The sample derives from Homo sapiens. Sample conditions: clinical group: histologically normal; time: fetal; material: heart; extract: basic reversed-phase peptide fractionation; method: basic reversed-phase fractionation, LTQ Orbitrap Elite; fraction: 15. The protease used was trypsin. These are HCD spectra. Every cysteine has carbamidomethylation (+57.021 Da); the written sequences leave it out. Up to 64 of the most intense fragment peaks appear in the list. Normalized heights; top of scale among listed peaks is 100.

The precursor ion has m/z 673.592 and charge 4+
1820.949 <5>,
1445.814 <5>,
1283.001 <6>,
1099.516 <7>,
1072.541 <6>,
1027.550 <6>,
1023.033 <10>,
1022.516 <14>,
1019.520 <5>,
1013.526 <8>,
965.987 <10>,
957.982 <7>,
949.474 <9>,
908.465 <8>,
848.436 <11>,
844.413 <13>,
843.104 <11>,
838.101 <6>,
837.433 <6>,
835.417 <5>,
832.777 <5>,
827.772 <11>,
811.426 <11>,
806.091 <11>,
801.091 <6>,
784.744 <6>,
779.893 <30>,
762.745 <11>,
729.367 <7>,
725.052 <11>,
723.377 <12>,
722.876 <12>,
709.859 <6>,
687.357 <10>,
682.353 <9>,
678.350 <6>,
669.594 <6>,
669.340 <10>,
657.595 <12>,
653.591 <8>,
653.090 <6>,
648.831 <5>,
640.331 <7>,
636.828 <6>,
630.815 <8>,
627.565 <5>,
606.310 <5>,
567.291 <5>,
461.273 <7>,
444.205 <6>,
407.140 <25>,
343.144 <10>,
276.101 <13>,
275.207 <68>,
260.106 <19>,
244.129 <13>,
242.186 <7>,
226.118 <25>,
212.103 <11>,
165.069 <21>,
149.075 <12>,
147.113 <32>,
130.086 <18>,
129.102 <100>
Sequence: M[Oxidation]QMLKLDKENALDRAEQAEADKK, probability 35%; or M[Oxidation]QMLKLDKENAIDRAEQAEADKK, probability 35%; or MQM[Oxidation]LKLDKENALDRAEQAEADKK, probability 30%
Neutral mass: 2690.339 Da
Annotation, assuming the first: [(147.113, "y1"), (275.207, "y2"), (461.273, "y4"), (630.815, "y11²⁺"), (687.357, "y12²⁺"), (722.876, "y13²⁺"), (779.893, "y14²⁺"), (844.413, "y15²⁺"), (908.465, "y16²⁺"), (965.987, "y17²⁺"), (1022.516, "y18²⁺"), (806.091, "y21³⁺"), (276.101, "b2"), (407.140, "b3"), (567.291, "b9²⁺"), (129.102, "y1-H2O"), (130.086, "y1-NH3"), (678.350, "y12-H2O²⁺"), (835.417, "y15-H2O²⁺"), (1013.526, "y18-H2O²⁺"), (212.103, "b2-CH4SO"), (343.144, "b3-CH4SO"), (657.595, "parent-CH4SO⁴⁺"), (669.340, "parent-NH3⁴⁺"), (669.594, "parent-NH3⁴⁺ iso1"), (723.377, "y13²⁺ iso1")]